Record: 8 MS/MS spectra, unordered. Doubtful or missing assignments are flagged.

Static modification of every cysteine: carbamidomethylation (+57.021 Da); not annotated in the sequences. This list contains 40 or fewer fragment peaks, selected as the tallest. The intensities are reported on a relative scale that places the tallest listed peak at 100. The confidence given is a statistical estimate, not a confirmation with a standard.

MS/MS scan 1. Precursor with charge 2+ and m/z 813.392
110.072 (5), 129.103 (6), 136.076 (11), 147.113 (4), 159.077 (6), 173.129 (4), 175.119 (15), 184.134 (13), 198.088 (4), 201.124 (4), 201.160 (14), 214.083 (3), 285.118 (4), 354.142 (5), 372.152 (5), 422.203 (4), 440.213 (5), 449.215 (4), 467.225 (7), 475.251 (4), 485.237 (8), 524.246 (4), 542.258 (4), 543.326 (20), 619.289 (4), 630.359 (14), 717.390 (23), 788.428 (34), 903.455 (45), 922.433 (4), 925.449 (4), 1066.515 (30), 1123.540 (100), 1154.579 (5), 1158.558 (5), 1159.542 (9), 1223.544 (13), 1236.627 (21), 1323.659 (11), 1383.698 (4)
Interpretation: no confident match

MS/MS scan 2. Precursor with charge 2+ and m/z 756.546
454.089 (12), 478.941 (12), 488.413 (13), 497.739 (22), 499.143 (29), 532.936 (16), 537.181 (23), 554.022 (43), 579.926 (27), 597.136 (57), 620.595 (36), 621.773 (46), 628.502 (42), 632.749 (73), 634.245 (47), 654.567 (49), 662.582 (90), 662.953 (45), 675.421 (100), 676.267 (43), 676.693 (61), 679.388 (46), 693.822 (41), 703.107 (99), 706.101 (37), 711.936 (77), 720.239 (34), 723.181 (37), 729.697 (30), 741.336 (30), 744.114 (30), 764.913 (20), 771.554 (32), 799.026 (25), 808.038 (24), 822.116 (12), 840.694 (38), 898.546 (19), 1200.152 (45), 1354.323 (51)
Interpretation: unidentified

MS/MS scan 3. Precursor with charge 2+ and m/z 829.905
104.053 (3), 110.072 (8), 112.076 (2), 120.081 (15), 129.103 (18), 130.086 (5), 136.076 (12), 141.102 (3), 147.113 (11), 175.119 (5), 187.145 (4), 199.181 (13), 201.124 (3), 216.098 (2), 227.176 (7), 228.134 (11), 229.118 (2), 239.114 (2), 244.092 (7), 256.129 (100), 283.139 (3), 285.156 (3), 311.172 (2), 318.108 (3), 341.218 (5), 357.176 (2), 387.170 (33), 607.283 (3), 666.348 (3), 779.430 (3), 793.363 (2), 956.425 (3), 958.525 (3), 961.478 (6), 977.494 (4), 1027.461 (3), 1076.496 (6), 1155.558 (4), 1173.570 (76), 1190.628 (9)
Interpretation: not identified

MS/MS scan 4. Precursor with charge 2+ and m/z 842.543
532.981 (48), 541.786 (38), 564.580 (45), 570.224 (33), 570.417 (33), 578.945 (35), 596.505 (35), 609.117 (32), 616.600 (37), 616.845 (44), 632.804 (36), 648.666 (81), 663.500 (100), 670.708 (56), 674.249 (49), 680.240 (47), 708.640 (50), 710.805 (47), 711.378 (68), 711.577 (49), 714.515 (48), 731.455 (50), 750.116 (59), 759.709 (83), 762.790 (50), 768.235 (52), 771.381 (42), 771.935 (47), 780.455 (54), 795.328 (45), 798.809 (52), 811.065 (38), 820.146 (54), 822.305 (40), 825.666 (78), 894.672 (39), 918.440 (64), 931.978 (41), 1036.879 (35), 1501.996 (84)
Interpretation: none found

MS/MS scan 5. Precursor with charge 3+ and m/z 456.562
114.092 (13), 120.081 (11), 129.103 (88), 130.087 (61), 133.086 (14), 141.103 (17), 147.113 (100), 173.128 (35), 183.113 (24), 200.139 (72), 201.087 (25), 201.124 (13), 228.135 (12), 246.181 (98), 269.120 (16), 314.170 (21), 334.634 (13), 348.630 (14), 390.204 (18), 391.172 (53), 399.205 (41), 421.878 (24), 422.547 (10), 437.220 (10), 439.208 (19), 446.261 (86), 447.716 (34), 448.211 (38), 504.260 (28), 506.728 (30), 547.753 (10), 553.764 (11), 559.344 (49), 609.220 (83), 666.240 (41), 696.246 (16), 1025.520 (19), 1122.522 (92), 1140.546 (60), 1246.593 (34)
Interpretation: no confident match

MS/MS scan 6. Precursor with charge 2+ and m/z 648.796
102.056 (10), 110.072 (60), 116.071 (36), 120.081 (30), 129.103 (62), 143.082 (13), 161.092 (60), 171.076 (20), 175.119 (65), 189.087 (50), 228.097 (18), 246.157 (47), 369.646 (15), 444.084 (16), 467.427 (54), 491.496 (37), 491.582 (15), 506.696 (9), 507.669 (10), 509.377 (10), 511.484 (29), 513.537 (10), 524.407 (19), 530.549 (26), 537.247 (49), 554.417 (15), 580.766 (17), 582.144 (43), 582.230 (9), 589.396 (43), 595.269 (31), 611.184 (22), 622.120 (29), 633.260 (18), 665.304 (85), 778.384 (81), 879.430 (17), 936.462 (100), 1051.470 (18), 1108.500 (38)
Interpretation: unknown

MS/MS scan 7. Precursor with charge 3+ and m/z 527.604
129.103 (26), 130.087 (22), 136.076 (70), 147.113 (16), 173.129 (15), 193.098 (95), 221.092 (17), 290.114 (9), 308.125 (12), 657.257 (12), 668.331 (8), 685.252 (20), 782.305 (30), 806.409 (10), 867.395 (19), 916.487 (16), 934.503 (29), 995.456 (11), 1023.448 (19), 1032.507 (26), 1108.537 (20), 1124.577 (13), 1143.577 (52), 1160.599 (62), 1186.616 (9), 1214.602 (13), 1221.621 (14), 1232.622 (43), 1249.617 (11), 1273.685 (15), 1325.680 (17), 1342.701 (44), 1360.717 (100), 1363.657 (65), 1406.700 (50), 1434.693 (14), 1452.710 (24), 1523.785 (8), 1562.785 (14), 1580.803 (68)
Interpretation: no confident match

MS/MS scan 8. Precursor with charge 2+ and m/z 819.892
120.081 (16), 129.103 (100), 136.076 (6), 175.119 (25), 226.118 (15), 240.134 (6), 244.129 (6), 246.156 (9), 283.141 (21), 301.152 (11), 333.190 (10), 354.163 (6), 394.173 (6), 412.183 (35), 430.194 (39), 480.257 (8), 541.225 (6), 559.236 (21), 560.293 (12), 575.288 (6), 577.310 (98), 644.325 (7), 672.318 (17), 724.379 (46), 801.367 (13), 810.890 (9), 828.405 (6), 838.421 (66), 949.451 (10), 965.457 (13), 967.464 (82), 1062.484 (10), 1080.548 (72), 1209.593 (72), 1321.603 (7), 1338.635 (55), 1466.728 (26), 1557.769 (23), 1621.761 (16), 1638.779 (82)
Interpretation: no peptide assigned

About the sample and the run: Sample: Trypanosoma brucei. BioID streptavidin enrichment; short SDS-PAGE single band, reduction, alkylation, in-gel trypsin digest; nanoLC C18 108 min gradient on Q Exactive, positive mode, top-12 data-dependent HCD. Enzymatic digestion was performed using trypsin. Instrument | Q Exactive. The software merged each recognised isotope cluster into one peak at charge 1.